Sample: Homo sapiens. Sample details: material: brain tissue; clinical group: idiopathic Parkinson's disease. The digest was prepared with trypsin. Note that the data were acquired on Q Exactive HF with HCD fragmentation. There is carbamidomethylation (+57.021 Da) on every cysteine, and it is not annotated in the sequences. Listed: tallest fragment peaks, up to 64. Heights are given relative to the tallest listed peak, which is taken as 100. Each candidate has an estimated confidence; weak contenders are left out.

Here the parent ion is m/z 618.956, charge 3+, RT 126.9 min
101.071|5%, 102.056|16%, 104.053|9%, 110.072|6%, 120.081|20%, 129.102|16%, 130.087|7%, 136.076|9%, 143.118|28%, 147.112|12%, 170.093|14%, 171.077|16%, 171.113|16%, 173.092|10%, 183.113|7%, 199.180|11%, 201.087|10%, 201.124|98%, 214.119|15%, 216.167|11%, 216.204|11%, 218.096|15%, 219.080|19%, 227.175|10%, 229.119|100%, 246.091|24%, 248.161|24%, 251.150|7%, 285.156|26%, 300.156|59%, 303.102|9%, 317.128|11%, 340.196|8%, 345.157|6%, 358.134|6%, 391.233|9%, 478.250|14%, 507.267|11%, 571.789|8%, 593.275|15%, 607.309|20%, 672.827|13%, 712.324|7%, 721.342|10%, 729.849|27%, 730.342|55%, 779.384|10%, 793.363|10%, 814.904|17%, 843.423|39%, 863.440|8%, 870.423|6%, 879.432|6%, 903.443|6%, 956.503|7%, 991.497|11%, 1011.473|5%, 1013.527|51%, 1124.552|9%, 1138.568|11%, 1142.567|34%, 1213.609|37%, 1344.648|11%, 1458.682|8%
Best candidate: DMDNQIFGAYATHPFK (fairly confident, 90%)
Modified residues: none
Elemental formula: C84H119N21O25S
Monoisotopic mass: 1853.8407 Da
Bonds covered: 5 of 15
Protein: Nuclear receptor coactivator 7 (NCOA7, Q8NI08)
Taxon: Homo sapiens
Measured neutral mass: 1853.846 Da
Order taken from the database: D1-I6, G8-A9, Y10-H13, P14-F15
Explained peaks: 101.071: immonium Q, 104.053: immonium M, 110.072: immonium H, 120.081: immonium F, 129.102: y_1-H2O, 130.087: y_1-NH3, 136.076: immonium Y, 147.112: y_1, 219.080: a_2, 391.233: y_3, 863.440: y_7, 991.497: y_9, 1138.568: y_10
Further peaks fit a co-eluting peptide: VEAVNMAEGIIHDTETK, 3+, precursor 619.64. Ions: 229.119: b_2, 248.161: y_2, 300.156: b_3, 478.250: y_4, 593.275: y_5, 843.423: y_7, 956.503: y_8, 1013.527: y_9, 1142.567: y_10, 1213.609: y_11, 1344.648: y_12, 1458.682: y_13